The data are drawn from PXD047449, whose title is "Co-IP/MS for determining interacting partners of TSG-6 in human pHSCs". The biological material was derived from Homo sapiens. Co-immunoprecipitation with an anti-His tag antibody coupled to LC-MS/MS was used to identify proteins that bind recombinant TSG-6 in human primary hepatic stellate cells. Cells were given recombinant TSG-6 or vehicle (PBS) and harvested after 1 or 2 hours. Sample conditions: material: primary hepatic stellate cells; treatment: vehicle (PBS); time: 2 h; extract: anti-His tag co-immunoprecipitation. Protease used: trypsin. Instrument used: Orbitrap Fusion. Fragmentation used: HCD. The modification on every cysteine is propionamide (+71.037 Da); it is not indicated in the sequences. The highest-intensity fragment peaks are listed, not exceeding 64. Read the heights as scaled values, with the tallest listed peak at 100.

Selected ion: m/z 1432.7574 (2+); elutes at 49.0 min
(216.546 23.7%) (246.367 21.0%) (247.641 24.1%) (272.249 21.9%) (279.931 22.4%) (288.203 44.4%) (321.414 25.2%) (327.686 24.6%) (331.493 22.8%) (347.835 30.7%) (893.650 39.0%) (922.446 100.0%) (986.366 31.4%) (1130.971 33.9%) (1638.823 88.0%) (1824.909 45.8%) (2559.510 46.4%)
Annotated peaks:
288.203: y2
922.446: y8
1638.823: y16
1824.909: y18
Ranking:
1) LIPFSPAVNTSVSTVASTVAPMYAGDLR: 0.60
2) other: 0.40